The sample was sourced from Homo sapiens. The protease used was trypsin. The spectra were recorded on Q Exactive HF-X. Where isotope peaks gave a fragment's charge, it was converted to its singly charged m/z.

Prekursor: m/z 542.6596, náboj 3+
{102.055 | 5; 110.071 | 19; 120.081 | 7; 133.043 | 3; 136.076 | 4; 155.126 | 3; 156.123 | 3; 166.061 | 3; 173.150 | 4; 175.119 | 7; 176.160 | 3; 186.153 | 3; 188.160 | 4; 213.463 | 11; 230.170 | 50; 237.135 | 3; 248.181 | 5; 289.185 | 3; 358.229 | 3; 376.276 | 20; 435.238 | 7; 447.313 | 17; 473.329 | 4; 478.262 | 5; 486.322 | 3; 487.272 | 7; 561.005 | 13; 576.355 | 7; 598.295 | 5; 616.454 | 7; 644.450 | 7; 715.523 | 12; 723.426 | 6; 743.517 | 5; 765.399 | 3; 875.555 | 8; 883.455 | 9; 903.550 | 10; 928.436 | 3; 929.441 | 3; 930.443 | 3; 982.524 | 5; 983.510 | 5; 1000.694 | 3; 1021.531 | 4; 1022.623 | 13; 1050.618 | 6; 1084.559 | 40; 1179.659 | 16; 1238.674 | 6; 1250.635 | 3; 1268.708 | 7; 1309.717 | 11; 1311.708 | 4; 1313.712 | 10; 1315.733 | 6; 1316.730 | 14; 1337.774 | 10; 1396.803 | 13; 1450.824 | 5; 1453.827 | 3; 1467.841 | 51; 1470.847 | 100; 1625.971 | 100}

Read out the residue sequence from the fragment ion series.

Converting the precursor at m/z 542.6596 (3+) to neutral mass gives 1624.957 Da.

The y series is read from the C-terminus and starts from water plus a proton (19.018):
y1 376.276: +357.258 = K(+229.16)
y2 447.313: +71.037 = A
y3 576.355: +129.042 = E
y4 723.426: +147.071 = F
y5 883.455: +160.029 = C(+57.02)
y6 982.524: +99.069 = V
What is left from the last y ion to MH+: 643.44 = a gap that could be G + K(+229.16), after taking off the terminal +229.16

b ladder, starting at 1.007 for a proton, read from the N-terminus:
b2 644.450: +643.443 = a gap that could be G + K(+229.16), after taking off the terminal +229.16
b3 743.517: +99.067 = V
b4 903.550: +160.033 = C(+57.02)
b5 1050.618: +147.068 = F
b6 1179.659: +129.041 = E
Step from the last b ion to MH+ less water: 428.29 = a gap that could be A + K(+229.16)

Partial sequence: [gap 643.443]VC(cam)FEAK(tmt).

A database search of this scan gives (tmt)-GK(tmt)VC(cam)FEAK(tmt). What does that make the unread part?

643.443 = (tmt)-GK(tmt) (calculated 643.442)
The whole peptide comes to 1624.958 Da, against 1624.957 measured.

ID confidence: 99%
Explained peaks:
1625.97,precursor
230.17,intact tag
376.28,y1
447.31,y2
1179.66,b6
1022.62,a5
715.52,a3
903.55,b4
883.46,y5
875.56,a4
120.08,imm(F)
644.45,b2
616.45,a2
576.36,y3
723.43,y4
1050.62,b5
743.52,b3
982.52,y6
102.06,imm(E)
133.04,imm(C(cam))